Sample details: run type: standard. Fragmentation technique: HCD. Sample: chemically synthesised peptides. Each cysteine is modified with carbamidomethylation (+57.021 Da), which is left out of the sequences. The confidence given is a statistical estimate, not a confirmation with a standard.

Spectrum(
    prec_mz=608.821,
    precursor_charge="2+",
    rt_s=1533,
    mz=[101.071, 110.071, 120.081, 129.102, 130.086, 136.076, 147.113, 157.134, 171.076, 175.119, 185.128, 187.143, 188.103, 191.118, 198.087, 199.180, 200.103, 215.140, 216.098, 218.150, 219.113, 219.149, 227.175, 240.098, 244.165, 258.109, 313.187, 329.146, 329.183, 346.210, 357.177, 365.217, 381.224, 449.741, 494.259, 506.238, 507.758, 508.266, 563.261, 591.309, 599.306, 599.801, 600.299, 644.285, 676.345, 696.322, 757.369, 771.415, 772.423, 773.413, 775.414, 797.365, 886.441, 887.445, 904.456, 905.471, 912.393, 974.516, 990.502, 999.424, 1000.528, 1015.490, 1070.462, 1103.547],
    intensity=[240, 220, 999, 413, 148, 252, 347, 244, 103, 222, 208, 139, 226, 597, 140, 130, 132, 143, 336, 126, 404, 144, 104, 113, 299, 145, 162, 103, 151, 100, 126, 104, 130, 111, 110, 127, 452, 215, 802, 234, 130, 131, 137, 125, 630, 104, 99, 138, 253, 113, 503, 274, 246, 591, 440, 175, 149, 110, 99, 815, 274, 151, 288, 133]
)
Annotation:
147.113: y1+
218.150: y2+
346.210: y3+
506.238: y4+
563.261: y5+
676.345: y6+
775.414: y7+
904.456: y8+
1103.547: y10+
185.128: b2+
313.187: b3+
129.102: y1-H2O+
130.086: y1-NH3+
329.183: y3-NH3+
886.441: y8-H2O+
1015.490: y9-NH3+
507.758: y9-H2O++
157.134: a2+
329.146: int AQE
357.177: int QEV
101.071: Imm-Q
Top candidate: LAQEVLGCQAK (0.99)
Modifications: only the fixed ones
Calculated mass: 1215.6282 Da
Matched intensity: 37%
Order not fixed by the main ion series: none